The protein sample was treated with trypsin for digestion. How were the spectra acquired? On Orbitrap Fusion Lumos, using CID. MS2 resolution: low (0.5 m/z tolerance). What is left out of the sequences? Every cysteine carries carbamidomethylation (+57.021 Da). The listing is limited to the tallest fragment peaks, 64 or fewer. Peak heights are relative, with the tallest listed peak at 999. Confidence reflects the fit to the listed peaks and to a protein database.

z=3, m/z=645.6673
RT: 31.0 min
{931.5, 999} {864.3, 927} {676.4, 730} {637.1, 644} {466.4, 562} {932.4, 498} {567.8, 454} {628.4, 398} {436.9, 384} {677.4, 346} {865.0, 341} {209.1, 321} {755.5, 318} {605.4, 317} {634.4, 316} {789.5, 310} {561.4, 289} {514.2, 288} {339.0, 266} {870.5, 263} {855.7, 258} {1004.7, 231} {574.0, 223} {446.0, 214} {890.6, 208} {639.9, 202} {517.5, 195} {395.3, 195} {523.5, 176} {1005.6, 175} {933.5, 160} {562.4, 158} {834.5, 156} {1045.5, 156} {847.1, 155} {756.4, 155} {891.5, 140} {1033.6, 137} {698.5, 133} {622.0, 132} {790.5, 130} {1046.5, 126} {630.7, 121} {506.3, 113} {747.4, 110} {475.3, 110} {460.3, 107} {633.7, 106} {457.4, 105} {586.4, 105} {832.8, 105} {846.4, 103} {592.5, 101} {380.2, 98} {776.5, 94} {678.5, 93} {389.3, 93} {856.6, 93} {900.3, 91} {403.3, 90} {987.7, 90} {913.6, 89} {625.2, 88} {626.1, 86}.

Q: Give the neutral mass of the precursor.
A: It comes to 1933.980 Da, via (m/z − 1.00728) × 3.

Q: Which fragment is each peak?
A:
209.1  b2
339.0  b7²⁺ or y5²⁺
395.3  b8²⁺
436.9  b9-H2O²⁺
446.0  b9²⁺
466.4  y8²⁺
475.3  y3
506.3  b5
523.5  y9²⁺
562.4  y4
574.0  y10²⁺
605.4  b6
630.7  b13²⁺ or y11²⁺
639.9  parent-H2O³⁺
676.4  y5 or b7
747.4  y6
789.5  b8
790.5  b8 13C
834.5  y7
864.3  y16²⁺
890.6  b9
891.5  b9 13C
931.5  y8
932.4  y8 13C
1004.7  b10
1005.6  b10 13C
1045.5  y9
1046.5  y9 13C

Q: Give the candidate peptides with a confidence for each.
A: HAPSLVALTNPSANSYHR, 0.99

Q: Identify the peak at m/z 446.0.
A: The signal at m/z 446.0 corresponds to b9²⁺, namely the first 9 residues (HAPSLVALT), charge 2+.

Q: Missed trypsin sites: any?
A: Missed cleavages: none.

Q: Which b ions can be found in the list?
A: b2, b5, b6, b8, b9 and b10.